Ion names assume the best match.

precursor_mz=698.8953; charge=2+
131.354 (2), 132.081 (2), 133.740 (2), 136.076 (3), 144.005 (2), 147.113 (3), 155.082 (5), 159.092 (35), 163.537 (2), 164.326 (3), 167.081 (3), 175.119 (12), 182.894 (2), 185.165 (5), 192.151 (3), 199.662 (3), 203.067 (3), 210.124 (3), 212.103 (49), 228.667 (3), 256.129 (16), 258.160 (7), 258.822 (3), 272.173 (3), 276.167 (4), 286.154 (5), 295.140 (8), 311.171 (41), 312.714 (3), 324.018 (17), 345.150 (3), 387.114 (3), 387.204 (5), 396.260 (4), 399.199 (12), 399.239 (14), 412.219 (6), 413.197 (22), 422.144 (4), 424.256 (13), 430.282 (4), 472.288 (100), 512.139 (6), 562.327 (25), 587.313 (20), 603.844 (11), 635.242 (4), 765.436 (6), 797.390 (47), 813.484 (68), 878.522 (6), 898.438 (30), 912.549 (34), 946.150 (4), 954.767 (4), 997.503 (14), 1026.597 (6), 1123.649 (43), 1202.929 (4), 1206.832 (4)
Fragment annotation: 175.119 y1 +R | 276.167 y2 +T | 472.288 y4 +PV | 587.313 y5 +D | 813.484 y7 +II | 912.549 y8 +V | 1026.597 y9 +N | 1123.649 y10 +P | 562.327 y10++ | 258.160 y2-H2O | 603.844 y11-H2O++ | 155.082 b2-H2O | 256.129 b3-H2O | 212.103 internal PN | 311.171 internal PNV | 412.219 internal TPNV | 424.256 internal PNVI
Call: ATTPNVIIDPVTR - 99%
Precursor mass error: +2.8 ppm; Cleavages seen: 8 of 12; Precursor neutral mass: 1395.776 Da

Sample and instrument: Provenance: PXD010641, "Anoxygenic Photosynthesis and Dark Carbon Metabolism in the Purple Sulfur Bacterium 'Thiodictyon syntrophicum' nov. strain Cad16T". This one is from Candidatus Thiodictyon syntrophicum str. Cad16. The sample: strain: Cad16T; genome: GCA_002813775.1; material: cells from in situ dialysis bag culture; medium: autotrophic Pfennig's medium II; setting: Lake Cadagno chemocline, in situ. Protease for the digest: trypsin. Acquired on Q Exactive with HCD.